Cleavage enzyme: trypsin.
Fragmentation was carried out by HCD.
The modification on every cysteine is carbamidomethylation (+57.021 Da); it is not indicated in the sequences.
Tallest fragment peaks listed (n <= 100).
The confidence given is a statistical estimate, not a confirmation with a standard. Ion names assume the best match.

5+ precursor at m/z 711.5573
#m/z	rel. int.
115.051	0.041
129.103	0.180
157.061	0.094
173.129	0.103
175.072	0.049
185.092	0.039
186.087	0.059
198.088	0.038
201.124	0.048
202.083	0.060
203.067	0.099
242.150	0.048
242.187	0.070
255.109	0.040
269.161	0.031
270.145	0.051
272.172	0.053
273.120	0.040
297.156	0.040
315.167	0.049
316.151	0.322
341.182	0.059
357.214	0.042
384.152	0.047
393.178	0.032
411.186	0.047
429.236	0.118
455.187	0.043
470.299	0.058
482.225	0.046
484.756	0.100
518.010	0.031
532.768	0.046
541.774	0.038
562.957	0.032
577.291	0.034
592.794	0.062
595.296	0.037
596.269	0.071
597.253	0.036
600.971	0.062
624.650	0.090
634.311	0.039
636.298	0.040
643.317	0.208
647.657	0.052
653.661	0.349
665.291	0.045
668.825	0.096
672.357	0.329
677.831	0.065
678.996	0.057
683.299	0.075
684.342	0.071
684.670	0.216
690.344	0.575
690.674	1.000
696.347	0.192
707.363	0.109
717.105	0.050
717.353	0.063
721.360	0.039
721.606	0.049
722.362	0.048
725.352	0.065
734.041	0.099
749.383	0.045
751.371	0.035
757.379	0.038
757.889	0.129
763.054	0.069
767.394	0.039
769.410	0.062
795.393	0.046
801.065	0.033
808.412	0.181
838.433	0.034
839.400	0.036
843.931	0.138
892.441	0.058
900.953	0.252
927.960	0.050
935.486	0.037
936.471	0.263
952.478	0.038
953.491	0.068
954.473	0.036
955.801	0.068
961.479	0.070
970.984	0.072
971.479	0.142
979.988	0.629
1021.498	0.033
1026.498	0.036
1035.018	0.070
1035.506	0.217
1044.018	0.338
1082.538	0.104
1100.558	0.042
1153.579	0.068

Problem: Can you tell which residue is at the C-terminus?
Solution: That is arginine (R).

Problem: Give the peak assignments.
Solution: 272.172 (y(2) +PR), 484.756 (y(8)^2), 592.794 (y(10)^2 +SE), 643.317 (y(11)^2 +T), 707.363 (y(12)^2 +K), 757.889 (y(13)^2 +T), 808.412 (y(14)^2 +T), 843.931 (y(15)^2 +A), 562.957 (y(15)^3), 900.953 (y(16)^2 +N), 600.971 (y(16)^3), 936.471 (y(17)^2 +A), 624.650 (y(17)^3), 979.988 (y(18)^2 +S), 653.661 (y(18)^3), 1044.018 (y(19)^2 +Q), 696.347 (y(19)^3), 1100.558 (y(20)^2 +I), 734.041 (y(20)^3), 763.054 (y(21)^3 +S), 801.065 (y(22)^3 +N), 961.479 (y(27)^3), 203.067 (b(2) +SD), 316.151 (b(3) +I), 429.236 (b(4) +L), 672.357 (b(6) +KD), 769.410 (b(7) +P), 953.491 (b(9) +PS), 1082.538 (b(10) +E), 541.774 (b(10)^2), 1153.579 (b(11) +A), 577.291 (b(11)^2), 634.311 (b(12)^2 +N), 677.831 (b(13)^2 +S), 749.383 (y(13)-NH3^2), 892.441 (y(16)-NH3^2), 927.960 (y(17)-NH3^2), 970.984 (y(18)-H2O^2), 971.479 (y(18)-NH3^2), 1035.018 (y(19)-H2O^2), 1035.506 (y(19)-NH3^2), 935.486 (b(9)-H2O), 532.768 (b(10)-H2O^2), 668.825 (b(13)-H2O^2), 175.072 (a(2)), 173.129 (internal SI-CO), 185.092 (internal PS), 186.087 (internal AN), 201.124 (internal SI), 202.083 (internal NS), 242.150 (internal IQ), 242.187 (internal LK), 255.109 (internal ANS-H2O), 273.120 (internal ANS), 297.156 (internal NSI-H2O), 315.167 (internal NSI), 341.182 (internal KDP), 357.214 (internal LKD), 411.186 (internal PPSE), 470.299 (internal DILK), 482.225 (internal PPSEA), 596.269 (internal PPSEAN)

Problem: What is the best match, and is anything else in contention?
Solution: {"SDILKDPPSEANSIQSANATTKTSETNHTSRPR": 0.99}

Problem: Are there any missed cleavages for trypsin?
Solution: 2 missed: after K5 and K22.

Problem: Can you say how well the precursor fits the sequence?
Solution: The expected m/z is 711.5554, making the error +2.7 ppm.